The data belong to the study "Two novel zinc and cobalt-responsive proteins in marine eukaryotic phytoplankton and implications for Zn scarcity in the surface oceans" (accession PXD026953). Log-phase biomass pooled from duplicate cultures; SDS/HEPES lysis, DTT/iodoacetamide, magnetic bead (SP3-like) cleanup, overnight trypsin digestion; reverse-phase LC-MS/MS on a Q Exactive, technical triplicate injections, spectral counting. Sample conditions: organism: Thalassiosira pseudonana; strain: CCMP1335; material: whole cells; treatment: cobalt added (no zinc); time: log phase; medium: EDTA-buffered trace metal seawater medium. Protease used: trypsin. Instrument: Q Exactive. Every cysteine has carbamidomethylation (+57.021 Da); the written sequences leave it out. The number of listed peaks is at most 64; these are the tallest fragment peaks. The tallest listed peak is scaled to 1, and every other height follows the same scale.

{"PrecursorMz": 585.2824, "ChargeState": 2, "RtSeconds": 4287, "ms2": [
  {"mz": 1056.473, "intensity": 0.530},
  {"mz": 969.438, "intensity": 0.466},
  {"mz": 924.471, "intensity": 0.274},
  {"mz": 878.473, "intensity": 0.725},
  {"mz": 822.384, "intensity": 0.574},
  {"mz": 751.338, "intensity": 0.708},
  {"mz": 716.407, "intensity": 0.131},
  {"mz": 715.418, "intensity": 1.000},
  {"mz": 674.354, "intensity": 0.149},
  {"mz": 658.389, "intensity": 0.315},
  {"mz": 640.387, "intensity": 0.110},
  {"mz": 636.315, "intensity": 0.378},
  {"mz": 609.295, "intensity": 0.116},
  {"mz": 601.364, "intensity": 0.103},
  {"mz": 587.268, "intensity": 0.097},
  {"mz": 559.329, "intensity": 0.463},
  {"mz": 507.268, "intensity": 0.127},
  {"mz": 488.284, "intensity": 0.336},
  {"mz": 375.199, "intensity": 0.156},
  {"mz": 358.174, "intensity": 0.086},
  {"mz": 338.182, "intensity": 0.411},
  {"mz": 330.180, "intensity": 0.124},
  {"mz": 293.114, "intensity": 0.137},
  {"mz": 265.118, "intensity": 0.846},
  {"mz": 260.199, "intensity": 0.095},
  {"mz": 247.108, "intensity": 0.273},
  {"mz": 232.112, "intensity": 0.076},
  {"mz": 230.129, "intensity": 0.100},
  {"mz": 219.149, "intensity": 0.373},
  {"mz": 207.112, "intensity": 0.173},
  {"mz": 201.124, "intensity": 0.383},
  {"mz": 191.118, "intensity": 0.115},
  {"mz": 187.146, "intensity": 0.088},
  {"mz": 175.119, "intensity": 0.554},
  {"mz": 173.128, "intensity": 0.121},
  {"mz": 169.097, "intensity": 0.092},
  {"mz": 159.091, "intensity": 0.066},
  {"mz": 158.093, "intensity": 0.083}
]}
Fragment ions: 158.093 [y1-NH3]; 173.128 [a2]; 175.119 [y1]; 201.124 [b2]; 330.180 [b3-H2O]; 507.268 [y4]; 636.315 [y5]; 751.338 [y6]; 822.384 [y7]; 969.438 [y8]; 1056.473 [y9]
Suggested sequence: ISFADENFAR [very high]
Chemical formula: C52H76N14O17; Precursor neutral mass: 1168.550 Da; Order not fixed by the main ion series: N7-A9